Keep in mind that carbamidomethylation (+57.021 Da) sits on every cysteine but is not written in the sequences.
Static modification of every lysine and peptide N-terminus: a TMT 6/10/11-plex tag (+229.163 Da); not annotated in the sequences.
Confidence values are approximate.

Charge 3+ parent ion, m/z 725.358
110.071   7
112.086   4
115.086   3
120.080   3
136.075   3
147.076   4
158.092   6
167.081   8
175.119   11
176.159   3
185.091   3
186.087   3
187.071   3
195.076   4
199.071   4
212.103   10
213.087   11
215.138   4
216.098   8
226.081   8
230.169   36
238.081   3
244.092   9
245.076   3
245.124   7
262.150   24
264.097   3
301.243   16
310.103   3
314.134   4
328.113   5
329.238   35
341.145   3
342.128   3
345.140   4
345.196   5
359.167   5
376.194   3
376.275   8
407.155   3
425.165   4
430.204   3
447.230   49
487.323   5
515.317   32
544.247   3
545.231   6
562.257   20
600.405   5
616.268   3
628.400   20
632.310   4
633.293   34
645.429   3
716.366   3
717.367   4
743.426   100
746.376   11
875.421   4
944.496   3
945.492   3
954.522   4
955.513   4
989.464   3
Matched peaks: 112.09 = R-NH3 immonium, 158.09 = y1-NH3, 175.12 = y1, 185.09 = internal DP-CO, 186.09 = internal AN, 187.07 = internal AN[+0.9840], 213.09 = internal DP, 216.10 = internal TN, 226.08 = internal NE-H2O, 230.17 = whole tag, 244.09 = internal NE, 245.08 = internal N[+0.9840]E, 245.12 = y2-NH3, 262.15 = y2, 301.24 = a1, 328.11 = internal DPN[+0.9840], 329.24 = b1, 342.13 = internal PN[+0.9840]E, 345.14 = internal ETN, 359.17 = y3-NH3, 376.19 = y3, 430.20 = y4-NH3, 447.23 = y4, 487.32 = a2, 515.32 = b2, 544.25 = y5-H2O, 545.23 = y5-NH3, 562.26 = y5, 600.41 = a3, 616.27 = y6-NH3, 628.40 = b3, 633.29 = y6, 743.43 = b4, 746.38 = y7, 875.42 = y8, 955.51 = b6, 989.46 = y9
Interpretation: VWLDPN[+0.9840]ETNEIAN[+0.9840]ANSR, 0.80 or VWLDPNETNEIAN[+0.9840]ANSR with an M+1 precursor, 0.05
A deamidated peptide is hard to tell from a heavier isotope of the unmodified one.

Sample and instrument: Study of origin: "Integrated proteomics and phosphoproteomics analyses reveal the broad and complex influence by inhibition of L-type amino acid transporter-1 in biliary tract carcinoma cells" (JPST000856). The material is from Homo sapiens. Recorded for this sample: strain: KKU-100; material: biliary tract cancer cells; extract: whole proteome. The protease here was trypsin. The experiment used Q Exactive as its mass spectrometer.